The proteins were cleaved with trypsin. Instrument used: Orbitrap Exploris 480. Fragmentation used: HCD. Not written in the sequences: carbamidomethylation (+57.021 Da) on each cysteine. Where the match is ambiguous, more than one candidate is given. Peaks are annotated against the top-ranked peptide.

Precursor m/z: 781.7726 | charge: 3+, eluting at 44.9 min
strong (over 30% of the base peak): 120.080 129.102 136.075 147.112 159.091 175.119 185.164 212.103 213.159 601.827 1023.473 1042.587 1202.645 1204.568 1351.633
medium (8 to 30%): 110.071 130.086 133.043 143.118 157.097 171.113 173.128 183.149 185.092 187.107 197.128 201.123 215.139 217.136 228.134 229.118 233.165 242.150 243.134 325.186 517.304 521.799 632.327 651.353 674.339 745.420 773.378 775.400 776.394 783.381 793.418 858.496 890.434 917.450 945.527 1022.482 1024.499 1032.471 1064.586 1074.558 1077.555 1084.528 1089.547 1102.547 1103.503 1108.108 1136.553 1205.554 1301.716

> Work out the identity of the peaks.
immonium F	120.080
y1	175.119
y4	517.304
y9++	521.799
b11++	601.827
y5	632.327
b12++	651.353
y6	745.420
y7	858.496
y8	945.527
y9	1042.587
y19++	1064.586
y20++	1108.108
b11	1202.645
b12	1301.716

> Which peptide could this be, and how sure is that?
1. KSFASRPSVLEVPSLLDTQLR (prob. 0.99)

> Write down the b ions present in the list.
b11 and b12.